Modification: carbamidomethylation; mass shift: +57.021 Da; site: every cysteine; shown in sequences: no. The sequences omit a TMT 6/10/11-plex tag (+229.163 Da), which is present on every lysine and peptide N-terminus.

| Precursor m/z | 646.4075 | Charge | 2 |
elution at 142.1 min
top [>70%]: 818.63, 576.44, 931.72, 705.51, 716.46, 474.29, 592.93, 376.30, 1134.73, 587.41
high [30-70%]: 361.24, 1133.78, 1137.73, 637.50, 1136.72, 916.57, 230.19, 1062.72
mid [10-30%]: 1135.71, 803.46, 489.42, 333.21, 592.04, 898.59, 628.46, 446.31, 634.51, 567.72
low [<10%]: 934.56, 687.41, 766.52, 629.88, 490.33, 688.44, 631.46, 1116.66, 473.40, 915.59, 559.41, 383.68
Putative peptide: MLLESLK
Reliability: very strong
Close rivals: none
Calculated monoisotopic mass: 1290.7987 Da
Mass error: +1.4 ppm
Bonds covered: 6 of 6
From protein: F-box only protein 30 (FBXO30, Q8TB52)
Species: Homo sapiens
Annotated peaks: 333.21 = a_1; 361.24 = b_1; 376.30 = y_1; 446.31 = a_2; 474.29 = b_2; 489.42 = y_2; 490.33 = y_2 13C; 576.44 = y_3; 587.41 = b_3; 637.50 = precursor-H2O^2+; 687.41 = y_4-H2O; 705.51 = y_4; 716.46 = b_4; 803.46 = b_5; 818.63 = y_5; 898.59 = b_6-H2O; 916.57 = b_6; 931.72 = y_6

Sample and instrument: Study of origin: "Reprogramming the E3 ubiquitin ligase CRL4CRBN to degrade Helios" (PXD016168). The material is from Homo sapiens. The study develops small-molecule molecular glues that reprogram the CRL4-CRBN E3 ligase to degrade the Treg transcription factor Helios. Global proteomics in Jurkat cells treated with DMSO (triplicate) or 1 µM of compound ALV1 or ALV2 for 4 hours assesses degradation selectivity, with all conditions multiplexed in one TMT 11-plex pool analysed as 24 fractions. Conditions of this sample: run type: fraction series; strain: Jurkat; material: cells; health: T-cell acute lymphoblastic leukemia cell line; time: 4 hours; tmt channels: vehicle (DMSO) x3, ALV1 1 µM, ALV2 1 µM; fraction: 15. The peptides result from digestion with trypsin. Run on Orbitrap Fusion Lumos, fragmented with CID. Low-resolution MS/MS; allow 0.5 m/z on fragment masses.